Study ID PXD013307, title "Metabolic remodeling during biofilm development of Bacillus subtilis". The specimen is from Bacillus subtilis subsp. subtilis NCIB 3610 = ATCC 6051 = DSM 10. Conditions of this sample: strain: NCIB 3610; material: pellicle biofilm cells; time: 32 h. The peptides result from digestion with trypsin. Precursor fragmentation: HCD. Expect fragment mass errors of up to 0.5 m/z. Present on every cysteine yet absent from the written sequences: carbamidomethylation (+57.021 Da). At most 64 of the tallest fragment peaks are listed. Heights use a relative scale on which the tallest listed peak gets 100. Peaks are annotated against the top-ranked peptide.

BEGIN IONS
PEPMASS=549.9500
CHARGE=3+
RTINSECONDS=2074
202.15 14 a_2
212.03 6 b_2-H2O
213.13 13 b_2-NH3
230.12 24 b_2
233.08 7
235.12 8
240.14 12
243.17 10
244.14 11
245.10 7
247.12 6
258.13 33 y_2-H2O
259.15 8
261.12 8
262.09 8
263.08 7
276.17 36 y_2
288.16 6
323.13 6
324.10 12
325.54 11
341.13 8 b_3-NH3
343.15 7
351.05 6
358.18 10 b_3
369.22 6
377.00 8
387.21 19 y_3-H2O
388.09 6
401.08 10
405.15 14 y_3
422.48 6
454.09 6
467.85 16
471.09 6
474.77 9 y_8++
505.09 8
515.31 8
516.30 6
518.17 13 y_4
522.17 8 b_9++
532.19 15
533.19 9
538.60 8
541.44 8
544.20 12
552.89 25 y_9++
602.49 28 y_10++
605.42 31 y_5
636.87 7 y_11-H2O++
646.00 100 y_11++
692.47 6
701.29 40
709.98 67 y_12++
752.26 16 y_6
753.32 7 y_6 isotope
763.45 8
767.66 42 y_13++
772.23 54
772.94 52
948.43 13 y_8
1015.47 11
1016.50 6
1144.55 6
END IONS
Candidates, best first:
  NDQSVRPVFSIEEK, 0.99
Mods: none; Elemental formula: C71H114N20O25; Monoisotopic mass: 1646.8264 Da; Error: +1.1 ppm; Intensity explained: 54%; Backbone bonds with an ion: 11 of 13; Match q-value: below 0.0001; Source protein: Uncharacterized lipoprotein YjhA (yjhA, O34725); Residues: 138-151; Organism: Bacillus subtilis; Observed mass: 1646.828 Da; Stretches of unproven order: P7-V8, E13-K14